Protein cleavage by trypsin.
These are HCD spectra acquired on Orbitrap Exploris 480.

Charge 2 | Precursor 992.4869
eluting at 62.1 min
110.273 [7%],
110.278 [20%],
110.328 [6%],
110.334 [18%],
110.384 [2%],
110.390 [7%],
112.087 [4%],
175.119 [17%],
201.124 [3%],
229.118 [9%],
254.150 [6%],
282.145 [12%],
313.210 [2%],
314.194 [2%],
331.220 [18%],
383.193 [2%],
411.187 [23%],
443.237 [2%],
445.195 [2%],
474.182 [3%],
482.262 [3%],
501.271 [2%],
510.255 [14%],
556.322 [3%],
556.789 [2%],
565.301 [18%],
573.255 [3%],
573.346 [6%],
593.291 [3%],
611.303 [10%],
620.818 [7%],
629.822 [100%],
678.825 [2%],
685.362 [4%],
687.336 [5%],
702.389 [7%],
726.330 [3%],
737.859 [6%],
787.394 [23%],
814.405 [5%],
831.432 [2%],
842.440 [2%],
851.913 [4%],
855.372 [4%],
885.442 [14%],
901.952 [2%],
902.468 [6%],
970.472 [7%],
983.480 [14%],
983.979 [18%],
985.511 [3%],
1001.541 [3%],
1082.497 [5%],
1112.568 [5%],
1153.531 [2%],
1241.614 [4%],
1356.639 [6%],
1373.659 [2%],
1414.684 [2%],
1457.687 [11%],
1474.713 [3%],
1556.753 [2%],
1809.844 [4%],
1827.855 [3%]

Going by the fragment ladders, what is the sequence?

The precursor ion at m/z 992.4869 carries charge 2+, so its neutral mass is 1982.959 Da.

For the y series, read from the C-terminus and start from water plus a proton (19.018):
y1 175.119: +156.101 = R
y2 331.220: +156.101 = R
y4 573.346: +242.126 = a gap that may be E + L/I, or K + N (this step gives no order)
y5 702.389: +129.043 = E
y6 831.432: +129.043 = E
y7 902.468: +71.036 = A
y8 1001.541: +99.073 = V
y 1373.659: +372.118 = an open gap
y 1474.713: +101.054 = T
End of the y ladder to MH+: 509.25 = an open gap

The b series is read from the N-terminus and starts from a proton (1.007):
b 282.145: +281.138 = an open gap
b 411.187: +129.042 = E
b 510.255: +99.068 = V
b 611.303: +101.048 = T
b 726.330: +115.027 = D
b 855.372: +129.042 = E
b 1082.497: +227.125 = a gap that may be A + R, or L/I + N, or Q + V (this step gives no order)
b 1153.531: +71.034 = A
b 1809.844: +656.313 = an open gap
What remains between the final b ion and the whole peptide (MH+, less water)? 156.11 = R

The complement of y 1001.541 lies 128.06 from b 855.372: Q

Together the steps give <gap 281.138>EVTDEQVAEE<gap 242.126>RR, with each open stretch written as its mass.

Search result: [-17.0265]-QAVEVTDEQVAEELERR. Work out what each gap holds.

281.138: [-17.0265]-QAV, 281.138 by calculation
242.126: LE, 242.127 by calculation
Total: 1982.955 Da calculated, 1982.959 Da from the precursor.

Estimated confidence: 99%
Labelled peaks: 175.119 [y(1)]; 331.220 [y(2)]; 573.346 [y(4)]; 702.389 [y(5)]; 831.432 [y(6)]; 902.468 [y(7)]; 1001.541 [y(8)]; 501.271 [y(8)++]; 565.301 [y(9)++]; 629.822 [y(10)++]; 1373.659 [y(11)]; 687.336 [y(11)++]; 1474.713 [y(12)]; 737.859 [y(12)++]; 787.394 [y(13)++]; 851.913 [y(14)++]; 282.145 [b(3)]; 411.187 [b(4)]; 510.255 [b(5)]; 611.303 [b(6)]; 726.330 [b(7)]; 855.372 [b(8)]; 1082.497 [b(10)]; 1153.531 [b(11)]; 1809.844 [b(16)]; 313.210 [y(2)-H2O]; 314.194 [y(2)-NH3]; 443.237 [y(3)-NH3]; 556.322 [y(4)-NH3]; 685.362 [y(5)-NH3]; 814.405 [y(6)-NH3]; 885.442 [y(7)-NH3]; 1112.568 [y(9)-NH3]; 556.789 [y(9)-NH3++]; 1241.614 [y(10)-NH3]; 620.818 [y(10)-H2O++]; 1356.639 [y(11)-NH3]; 678.825 [y(11)-NH3++]; 1457.687 [y(12)-NH3]; 1556.753 [y(13)-NH3]; 593.291 [b(6)-H2O]; 254.150 [a(3)]; 383.193 [a(4)]; 482.262 [a(5)]; 983.480 [precursor-H2O++]; 983.979 [precursor-NH3++]; 201.124 [internal-VT]; 229.118 [internal-VE]; 445.195 [internal-EVTD]; 474.182 [internal-TDEQ]; 112.087 [immonium R-NH3]